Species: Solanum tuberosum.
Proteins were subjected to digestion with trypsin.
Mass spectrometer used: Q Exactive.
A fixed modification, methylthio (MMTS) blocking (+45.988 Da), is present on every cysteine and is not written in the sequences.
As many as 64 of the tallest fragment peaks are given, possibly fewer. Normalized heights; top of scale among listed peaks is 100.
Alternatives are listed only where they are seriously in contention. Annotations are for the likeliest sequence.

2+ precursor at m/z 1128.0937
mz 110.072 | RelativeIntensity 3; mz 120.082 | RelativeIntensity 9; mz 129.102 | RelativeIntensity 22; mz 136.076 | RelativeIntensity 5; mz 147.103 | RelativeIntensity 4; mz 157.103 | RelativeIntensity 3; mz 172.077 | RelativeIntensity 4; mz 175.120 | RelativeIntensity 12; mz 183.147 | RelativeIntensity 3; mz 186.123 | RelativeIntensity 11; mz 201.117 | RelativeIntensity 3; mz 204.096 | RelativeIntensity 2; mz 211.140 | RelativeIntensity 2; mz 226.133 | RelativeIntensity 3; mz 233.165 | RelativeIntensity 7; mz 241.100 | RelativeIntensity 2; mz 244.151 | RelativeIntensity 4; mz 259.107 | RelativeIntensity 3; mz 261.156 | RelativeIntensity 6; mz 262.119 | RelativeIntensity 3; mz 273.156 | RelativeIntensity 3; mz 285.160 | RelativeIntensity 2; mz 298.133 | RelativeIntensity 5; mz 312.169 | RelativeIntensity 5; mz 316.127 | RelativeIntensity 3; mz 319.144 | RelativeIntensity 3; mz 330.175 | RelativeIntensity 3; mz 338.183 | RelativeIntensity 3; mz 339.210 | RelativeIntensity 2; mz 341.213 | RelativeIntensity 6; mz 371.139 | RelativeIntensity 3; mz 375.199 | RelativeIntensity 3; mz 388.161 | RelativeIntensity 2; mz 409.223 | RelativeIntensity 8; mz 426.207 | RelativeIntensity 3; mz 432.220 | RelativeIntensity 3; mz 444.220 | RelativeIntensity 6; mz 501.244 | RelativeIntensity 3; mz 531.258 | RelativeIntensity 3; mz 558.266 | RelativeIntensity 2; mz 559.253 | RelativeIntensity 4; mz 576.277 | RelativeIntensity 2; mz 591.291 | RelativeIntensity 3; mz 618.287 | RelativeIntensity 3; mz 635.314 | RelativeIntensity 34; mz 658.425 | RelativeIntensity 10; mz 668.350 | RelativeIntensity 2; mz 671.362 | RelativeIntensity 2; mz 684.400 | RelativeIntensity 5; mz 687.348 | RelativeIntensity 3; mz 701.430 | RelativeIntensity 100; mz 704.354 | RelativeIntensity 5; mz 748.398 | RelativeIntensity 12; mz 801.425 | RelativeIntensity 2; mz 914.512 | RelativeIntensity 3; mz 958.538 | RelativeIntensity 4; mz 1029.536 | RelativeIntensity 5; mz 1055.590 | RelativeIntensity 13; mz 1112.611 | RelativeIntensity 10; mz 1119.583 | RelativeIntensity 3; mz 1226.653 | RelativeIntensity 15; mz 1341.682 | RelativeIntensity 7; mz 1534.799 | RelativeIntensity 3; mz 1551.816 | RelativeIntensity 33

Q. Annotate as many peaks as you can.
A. 120.08 (Imm-F) | 136.08 (Imm-Y) | 175.12 (y1) | 186.12 (GK internal) | 233.17 (a2) | 261.16 (b2) | 262.12 (FN internal) | 273.16 (SGK internal) | 316.13 (NGSG internal) | 330.18 (GSGK internal) | 338.18 (y2) | 375.20 (b3) | 409.22 (y3) | 432.22 (b4) | 501.24 (b5-H2O) | 558.27 (b6-H2O) | 559.25 (b6-NH3) | 576.28 (b6) | 618.29 (y5-NH3) | 635.31 (y5) | 687.35 (b7-NH3) | 748.40 (y6) | 801.43 (b8) | 914.51 (b9) | 958.54 (y8) | 1029.54 (b10) | 1055.59 (y9) | 1112.61 (y10) | 1119.58 (precursor-NH3(2+)) | 1226.65 (y11) | 1341.68 (y12) | 1534.80 (y14-NH3) | 1551.82 (y14)

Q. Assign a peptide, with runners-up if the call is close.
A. IFNGSGKPIDNGPPILPEAYR 99%

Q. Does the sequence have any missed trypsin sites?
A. No missed sites.